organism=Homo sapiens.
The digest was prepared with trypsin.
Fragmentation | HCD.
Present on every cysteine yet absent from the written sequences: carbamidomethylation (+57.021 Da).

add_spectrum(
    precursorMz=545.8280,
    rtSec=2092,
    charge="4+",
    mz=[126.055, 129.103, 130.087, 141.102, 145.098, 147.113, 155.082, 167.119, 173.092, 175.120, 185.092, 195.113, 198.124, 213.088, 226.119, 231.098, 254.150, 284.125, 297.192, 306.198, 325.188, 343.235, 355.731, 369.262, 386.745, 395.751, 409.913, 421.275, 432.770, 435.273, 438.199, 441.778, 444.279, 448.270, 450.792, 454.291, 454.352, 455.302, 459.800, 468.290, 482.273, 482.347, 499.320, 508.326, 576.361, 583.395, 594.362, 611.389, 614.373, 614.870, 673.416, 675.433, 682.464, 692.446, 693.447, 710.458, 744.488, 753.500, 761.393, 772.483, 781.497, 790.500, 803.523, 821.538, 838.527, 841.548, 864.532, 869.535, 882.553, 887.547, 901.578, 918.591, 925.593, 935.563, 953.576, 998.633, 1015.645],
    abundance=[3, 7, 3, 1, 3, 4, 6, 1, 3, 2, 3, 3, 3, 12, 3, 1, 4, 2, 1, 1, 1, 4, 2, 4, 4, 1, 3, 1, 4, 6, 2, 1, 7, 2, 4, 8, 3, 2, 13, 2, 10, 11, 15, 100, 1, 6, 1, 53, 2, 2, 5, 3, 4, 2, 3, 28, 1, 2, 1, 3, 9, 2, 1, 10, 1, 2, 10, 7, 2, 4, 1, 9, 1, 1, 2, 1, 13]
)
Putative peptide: RVLLEVATAPDPPPRPKPVK
Probability correct: 99%
Other candidates: n/a
Monoisotopic mass: 2179.2841 Da
Share of listed intensity explained: 76%
Backbone bonds with an ion: 12 of 19
Protein match: Helicase SRCAP (SRCAP, Q6ZRS2)
Species: Homo sapiens
Precursor neutral mass: 2179.283 Da
Peak annotations: 147.11: y1, 343.24: y3, 821.54: y7, 918.59: y8, 459.80: y8 2+, 1015.65: y9, 508.33: y9 2+, 409.91: y11 3+, 369.26: b3, 482.35: b4, 611.39: b5, 306.20: b5 2+, 710.46: b6, 355.73: b6 2+, 781.50: b7, 441.78: b8 2+, 953.58: b9, 129.10: y1-H2O, 130.09: y1-NH3, 594.36: b5-NH3, 297.19: b5-H2O 2+, 692.45: b6-H2O, 864.53: b8-H2O, 432.77: b8-H2O 2+, 935.56: b9-H2O, 468.29: b9-H2O 2+, 454.35: a4, 583.40: a5, 682.46: a6, 753.50: a7, 145.10: internal AT-CO, 155.08: internal AT-H2O, 167.12: internal PP-CO, 173.09: internal AT, 185.09: internal PD-CO, 195.11: internal PP, 213.09: internal PD, 284.13: internal APD, 448.27: internal PPPR, 576.36: internal PPRPK, 673.42: internal PPPRPK, 675.43: internal PRPKPV